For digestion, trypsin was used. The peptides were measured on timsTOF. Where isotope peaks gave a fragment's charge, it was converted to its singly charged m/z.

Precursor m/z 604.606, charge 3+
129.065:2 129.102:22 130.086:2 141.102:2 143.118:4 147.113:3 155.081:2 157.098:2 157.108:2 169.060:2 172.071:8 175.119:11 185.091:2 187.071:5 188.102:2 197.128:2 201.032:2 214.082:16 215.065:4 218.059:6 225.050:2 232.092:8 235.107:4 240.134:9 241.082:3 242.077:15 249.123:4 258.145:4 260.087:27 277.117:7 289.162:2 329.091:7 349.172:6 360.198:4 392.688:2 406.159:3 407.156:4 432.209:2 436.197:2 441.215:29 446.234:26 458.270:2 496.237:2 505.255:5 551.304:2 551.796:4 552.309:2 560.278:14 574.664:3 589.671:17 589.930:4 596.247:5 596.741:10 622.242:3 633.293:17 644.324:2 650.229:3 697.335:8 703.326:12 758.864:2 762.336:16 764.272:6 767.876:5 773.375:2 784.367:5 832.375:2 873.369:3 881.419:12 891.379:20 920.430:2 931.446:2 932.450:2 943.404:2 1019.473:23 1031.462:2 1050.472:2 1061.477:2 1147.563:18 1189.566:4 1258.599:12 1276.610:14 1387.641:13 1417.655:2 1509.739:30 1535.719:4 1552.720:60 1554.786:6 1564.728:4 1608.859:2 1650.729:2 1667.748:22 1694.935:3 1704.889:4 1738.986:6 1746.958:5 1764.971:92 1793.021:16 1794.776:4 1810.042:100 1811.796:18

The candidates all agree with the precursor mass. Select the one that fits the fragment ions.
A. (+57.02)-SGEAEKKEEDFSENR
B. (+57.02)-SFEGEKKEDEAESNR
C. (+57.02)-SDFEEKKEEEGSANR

(+57.02)-SDFEEKKEEEGSANR, labeled C. Matches (b and y ions) = 4 for A, 5 for B and 15 for C.

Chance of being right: 0.85
Ion assignments: y1-H2O (157.108), y1 (175.119), a2 (232.092), b2-H2O (242.077), b2 (260.087), y2 (289.162), y3 (360.198), internal FEE (406.159), b3 (407.156), y6 (633.293), y12++ (703.326), y7 (762.336), y8-H2O (873.369), y8 (891.379), y9 (1019.473), b8 (1050.472), y10 (1147.563), y11-H2O (1258.599), y11 (1276.610), y12-H2O (1387.641), y13 (1552.720), y14-NH3 (1650.729), y14 (1667.748), precursor (1811.796)